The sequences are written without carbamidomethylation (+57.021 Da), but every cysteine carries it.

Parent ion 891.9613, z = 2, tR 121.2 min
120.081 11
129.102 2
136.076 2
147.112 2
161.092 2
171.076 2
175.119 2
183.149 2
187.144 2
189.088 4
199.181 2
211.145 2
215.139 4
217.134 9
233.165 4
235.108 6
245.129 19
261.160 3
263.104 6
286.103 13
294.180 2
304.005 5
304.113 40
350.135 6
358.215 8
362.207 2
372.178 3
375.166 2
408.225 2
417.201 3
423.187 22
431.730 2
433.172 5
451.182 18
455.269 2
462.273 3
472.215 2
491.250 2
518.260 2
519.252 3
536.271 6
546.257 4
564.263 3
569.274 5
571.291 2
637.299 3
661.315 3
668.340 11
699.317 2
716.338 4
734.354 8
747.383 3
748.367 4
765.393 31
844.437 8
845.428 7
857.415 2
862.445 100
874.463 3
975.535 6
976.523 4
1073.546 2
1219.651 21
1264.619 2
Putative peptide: TSDFIPFLPPPYNFK
How sure: very high
Alternatives: nothing close
Molecular formula: C89H123N17O22
Monoisotopic mass: 1781.9029 Da
Precursor error: +2.9 ppm
Share of listed intensity explained: 85%
Cleavages seen: 13 of 14
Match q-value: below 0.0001
Species: Helicobacter cinaedi
Residues whose order the peaks leave open: T1-S2
Peaks accounted for:
120.081 11 imm. F
129.102 2 y1-H2O
136.076 2 imm. Y
147.112 2 y1
161.092 2 a2
171.076 2 b2-H2O
175.119 2 ?
183.149 2 int(IP-CO)
187.144 2 ?
189.088 4 b2
199.181 2 ?
211.145 2 int(IP)
215.139 4 ?
217.134 9 int(PF-CO)
233.165 4 int(FI-CO)
235.108 6 int(DF-CO)
245.129 19 int(PF)
261.160 3 int(FI)
263.104 6 int(DF)
286.103 13 b3-H2O
294.180 2 y2
304.005 5 ?
304.113 40 b3
350.135 6 int(SDF)
358.215 8 int(FIP)
362.207 2 ?
372.178 3 ?
375.166 2 int(PYN)
408.225 2 y3
417.201 3 ?
423.187 22 a4
431.730 2 y7++
433.172 5 b4-H2O
451.182 18 b4
455.269 2 ?
462.273 3 ?
472.215 2 int(PPYN)
491.250 2 ?
518.260 2 ?
519.252 3 ?
536.271 6 a5
546.257 4 b5-H2O
564.263 3 b5
569.274 5 int(PPPYN)
571.291 2 y4
637.299 3 ?
661.315 3 b6
668.340 11 y5
699.317 2 ?
716.338 4 int(PPPYNF)
734.354 8 ?
747.383 3 ?
748.367 4 y6-NH3
765.393 31 y6
844.437 8 ?
845.428 7 y7-NH3
857.415 2 ?
862.445 100 y7
874.463 3 ?
975.535 6 y8
976.523 4 ?
1073.546 2 ?
1219.651 21 y10
1264.619 2 ?

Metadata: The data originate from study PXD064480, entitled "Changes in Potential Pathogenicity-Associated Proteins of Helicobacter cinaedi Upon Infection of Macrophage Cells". Sampled organism(s): Helicobacter cinaedi CCUG 18818 = ATCC BAA-847. Sample details: strain: ATCC BAA-847. Digestion: trypsin. The mass spectrometer was Q Exactive HF.